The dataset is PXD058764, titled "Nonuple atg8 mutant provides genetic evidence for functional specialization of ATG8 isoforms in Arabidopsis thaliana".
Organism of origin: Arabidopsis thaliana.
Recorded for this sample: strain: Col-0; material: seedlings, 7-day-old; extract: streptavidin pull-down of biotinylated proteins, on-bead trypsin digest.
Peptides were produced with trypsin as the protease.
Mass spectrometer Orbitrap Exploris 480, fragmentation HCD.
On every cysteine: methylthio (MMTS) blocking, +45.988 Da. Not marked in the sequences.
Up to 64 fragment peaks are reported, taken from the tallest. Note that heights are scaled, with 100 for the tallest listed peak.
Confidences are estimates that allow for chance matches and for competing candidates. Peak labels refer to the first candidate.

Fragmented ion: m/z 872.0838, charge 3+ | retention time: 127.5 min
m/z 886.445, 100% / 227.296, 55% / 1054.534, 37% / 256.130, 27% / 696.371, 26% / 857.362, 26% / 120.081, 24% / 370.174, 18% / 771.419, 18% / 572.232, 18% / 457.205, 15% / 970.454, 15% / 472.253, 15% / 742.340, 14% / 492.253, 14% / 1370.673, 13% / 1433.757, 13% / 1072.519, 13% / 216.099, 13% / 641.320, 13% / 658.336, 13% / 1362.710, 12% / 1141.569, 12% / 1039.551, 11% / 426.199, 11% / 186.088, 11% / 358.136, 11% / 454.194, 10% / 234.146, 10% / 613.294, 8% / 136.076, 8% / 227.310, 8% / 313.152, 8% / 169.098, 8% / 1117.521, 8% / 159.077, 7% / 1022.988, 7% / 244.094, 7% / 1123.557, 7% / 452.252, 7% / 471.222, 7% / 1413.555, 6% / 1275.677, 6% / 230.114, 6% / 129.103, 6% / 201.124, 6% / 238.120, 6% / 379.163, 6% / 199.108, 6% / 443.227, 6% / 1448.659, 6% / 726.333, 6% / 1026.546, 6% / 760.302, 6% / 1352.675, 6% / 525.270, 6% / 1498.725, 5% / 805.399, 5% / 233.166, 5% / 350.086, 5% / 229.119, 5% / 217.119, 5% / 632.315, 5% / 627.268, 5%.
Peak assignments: 234.15 = y2 +SK; 452.25 = y4 +FA; 696.37 = y6 +PF; 1039.55 = y9 +TEL; 1275.68 = y11 +HV; 1362.71 = y12 +S; 1433.76 = y13 +A; 1022.99 = y18 2+; 1072.52 = y19 2+ +V; 244.09 = b3 +GDA; 358.14 = b4 +N; 471.22 = b5 +I; 129.10 = y1-H2O; 217.12 = y2-NH3; 454.19 = b5-NH3; 216.10 = a3; 443.23 = a5; 350.09 = internal ECA; 120.08 = imm. F; 136.08 = imm. Y
Hits:
1. GDANIVECAYVASHVTELPFFASK (90%)
Modified residues: only the fixed ones | Formula: C117H176N28O36S2 | Error: +2.0 ppm | Share of listed intensity explained: 26% | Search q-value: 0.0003